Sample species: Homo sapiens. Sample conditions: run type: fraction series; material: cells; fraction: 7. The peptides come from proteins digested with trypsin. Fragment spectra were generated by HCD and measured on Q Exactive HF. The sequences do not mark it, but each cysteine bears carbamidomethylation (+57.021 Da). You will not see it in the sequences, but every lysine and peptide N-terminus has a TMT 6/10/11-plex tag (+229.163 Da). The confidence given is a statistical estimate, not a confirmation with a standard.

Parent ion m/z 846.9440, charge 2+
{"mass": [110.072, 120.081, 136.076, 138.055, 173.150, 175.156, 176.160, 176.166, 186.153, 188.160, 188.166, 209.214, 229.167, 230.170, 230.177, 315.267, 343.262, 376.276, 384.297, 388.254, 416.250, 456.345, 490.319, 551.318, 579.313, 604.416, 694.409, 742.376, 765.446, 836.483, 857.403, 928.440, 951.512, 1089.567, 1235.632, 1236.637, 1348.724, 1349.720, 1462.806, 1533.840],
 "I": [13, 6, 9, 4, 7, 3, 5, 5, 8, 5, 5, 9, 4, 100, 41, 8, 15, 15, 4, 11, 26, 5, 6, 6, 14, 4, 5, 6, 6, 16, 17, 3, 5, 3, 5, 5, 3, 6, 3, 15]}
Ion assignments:
m/z 230.170: intact tag
m/z 416.250: b1
m/z 857.403: b4
m/z 836.483: y6
m/z 376.276: y1
m/z 579.313: b2
m/z 388.254: a1
m/z 136.076: immonium Y
m/z 765.446: y5
m/z 120.081: immonium F
m/z 490.319: y2
m/z 742.376: b3
m/z 551.318: a2
m/z 951.512: y7
m/z 694.409: y4
m/z 928.440: b5
Sequence: WYYN[Deamidated]AAGFNK 0.99
Mods: deamidation on N4
Molecular formula: C76[13C]8H115N15[15N]2O20
Error: +1.2 ppm
Share of listed intensity explained: 58%
Backbone bonds with an ion: 8 of 9
Protein match: Cytochrome b-c1 complex subunit 7 (UQCRB, P14927)
Protein positions: 20-29